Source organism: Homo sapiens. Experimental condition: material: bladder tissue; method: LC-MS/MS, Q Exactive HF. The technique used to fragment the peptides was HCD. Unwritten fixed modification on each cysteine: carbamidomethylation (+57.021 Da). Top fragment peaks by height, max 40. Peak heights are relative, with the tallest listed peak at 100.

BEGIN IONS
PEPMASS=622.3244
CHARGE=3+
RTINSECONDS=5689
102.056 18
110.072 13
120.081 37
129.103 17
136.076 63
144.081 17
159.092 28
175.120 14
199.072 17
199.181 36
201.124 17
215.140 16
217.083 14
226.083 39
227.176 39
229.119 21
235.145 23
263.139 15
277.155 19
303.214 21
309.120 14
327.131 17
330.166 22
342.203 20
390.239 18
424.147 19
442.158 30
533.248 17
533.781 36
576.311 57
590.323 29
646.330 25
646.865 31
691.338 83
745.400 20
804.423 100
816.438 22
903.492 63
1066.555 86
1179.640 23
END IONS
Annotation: 303.214 y2; 576.311 y5; 691.338 y6; 804.423 y7; 903.492 y8; 1066.555 y9; 533.781 y9²⁺; 1179.640 y10; 590.323 y10²⁺; 646.865 y11²⁺; 129.103 y1-H2O; 226.083 b2-H2O; 327.131 b3-H2O; 442.158 b4-H2O; 102.056 a1; 199.072 int. TD-H2O; 199.181 int. IL-CO; 201.124 int. DI-CO; 217.083 int. TD; 227.176 int. IL; 229.119 int. DI; 235.145 int. YV-CO; 263.139 int. YV; 277.155 int. IY; 330.166 int. TDI; 342.203 int. DIL; 390.239 int. LIY; 136.076 imm. Y
Putative peptide: ENTDILIYVIDSADRK
ID confidence: 0.99
Chemical formula: C81H133N21O29; Protein match: ADP-ribosylation factor-like protein 3 (ARL3, P36405); Location: 83-98; Order not shown by the fragments: E1-I5, S12-D14, R15-K16